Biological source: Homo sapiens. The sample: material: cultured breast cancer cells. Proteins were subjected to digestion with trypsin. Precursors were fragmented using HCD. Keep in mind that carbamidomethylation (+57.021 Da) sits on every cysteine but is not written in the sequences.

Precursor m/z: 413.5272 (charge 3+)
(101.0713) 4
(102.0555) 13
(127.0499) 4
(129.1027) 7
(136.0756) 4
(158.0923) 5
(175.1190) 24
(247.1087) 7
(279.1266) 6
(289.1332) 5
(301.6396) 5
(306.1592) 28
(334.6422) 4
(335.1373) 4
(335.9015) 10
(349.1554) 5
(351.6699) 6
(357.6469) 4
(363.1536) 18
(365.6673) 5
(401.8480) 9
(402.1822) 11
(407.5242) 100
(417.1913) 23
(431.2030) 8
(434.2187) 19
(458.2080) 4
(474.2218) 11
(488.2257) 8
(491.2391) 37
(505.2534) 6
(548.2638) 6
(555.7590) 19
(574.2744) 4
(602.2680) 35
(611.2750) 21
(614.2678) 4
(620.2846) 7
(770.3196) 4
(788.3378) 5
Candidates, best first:
- QYRGNEGQMR: 0.99
Mods: none; Molecular formula: C49H79N19O17S; Calculated mass: 1237.5622 Da; Mass error: -2.0 ppm; Matched intensity: 72%; From protein: Rho-associated protein kinase 1 (ROCK1, Q13464); Residues: 831-840; Neutral mass: 1237.560 Da
Fragment annotation: 101.0713 (a1) | 102.0555 (immonium E) | 136.0756 (immonium Y) | 158.0923 (y1-NH3) | 175.1190 (y1) | 289.1332 (y2-NH3) | 301.6396 (b5-NH3^2) | 306.1592 (y2) | 365.6673 (b6-H2O^2) | 407.5242 (parent-H2O^3) | 417.1913 (y3-NH3) | 431.2030 (b3-NH3) | 434.2187 (y3) | 458.2080 (b8-H2O^2) | 488.2257 (b4-NH3) | 491.2391 (y4) | 505.2534 (b4) | 555.7590 (y9^2) | 602.2680 (b5-NH3) | 620.2846 (y5) | 788.3378 (b7-NH3)